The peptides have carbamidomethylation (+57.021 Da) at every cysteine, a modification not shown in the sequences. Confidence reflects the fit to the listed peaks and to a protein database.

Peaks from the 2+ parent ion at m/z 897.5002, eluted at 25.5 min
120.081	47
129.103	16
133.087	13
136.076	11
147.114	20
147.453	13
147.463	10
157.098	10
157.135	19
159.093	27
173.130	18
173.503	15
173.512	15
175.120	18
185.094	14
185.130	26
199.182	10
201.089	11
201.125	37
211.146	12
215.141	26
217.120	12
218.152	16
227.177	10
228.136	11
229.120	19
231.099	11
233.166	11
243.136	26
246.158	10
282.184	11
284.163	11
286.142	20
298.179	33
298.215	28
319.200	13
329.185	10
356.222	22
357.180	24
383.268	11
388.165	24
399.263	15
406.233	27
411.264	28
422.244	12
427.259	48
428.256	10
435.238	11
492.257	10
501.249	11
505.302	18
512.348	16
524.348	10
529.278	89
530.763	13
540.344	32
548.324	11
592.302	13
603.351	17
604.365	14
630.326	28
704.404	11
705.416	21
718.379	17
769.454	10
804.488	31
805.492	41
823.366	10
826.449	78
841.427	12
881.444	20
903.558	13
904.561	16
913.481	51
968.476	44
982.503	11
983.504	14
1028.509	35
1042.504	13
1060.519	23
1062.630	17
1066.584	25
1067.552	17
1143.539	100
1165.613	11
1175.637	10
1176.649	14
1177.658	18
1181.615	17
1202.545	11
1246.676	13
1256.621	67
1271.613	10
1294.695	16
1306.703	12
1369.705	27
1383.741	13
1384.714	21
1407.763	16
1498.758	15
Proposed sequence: SPIHLAGLSDVPEIFAK (fairly high, 90%)
Modified residues: none
Intensity explained: 14%
Source protein: Alcohol dehydrogenase 5 (ADH5, P38113)
Location: 319-335
Organism: Saccharomyces cerevisiae
Residues the ladder does not order: S1-P2, G7-V11, P12-F15
Peak assignments: 120.081: Imm-F; 129.103: y1-H2O; 147.114: y1; 157.098: a2; 185.094: b2; 201.125: y2-NH3; 218.152: y2; 298.179: b3; 435.238: b4; 548.324: b5; 704.404: y6; 1175.637: y11; 1176.649: y11 isotope; 1177.658: y11 2nd isotope; 1246.676: y12

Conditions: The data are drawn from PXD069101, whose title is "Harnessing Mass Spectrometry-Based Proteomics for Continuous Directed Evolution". Species sampled: Saccharomyces cerevisiae. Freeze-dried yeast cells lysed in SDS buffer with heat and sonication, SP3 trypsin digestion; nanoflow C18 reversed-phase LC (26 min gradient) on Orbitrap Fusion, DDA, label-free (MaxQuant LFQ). Sample details: method: nano C18 LC, Orbitrap Fusion DDA, label-free. Cleavage enzyme: trypsin. The peptide ions were fragmented by HCD.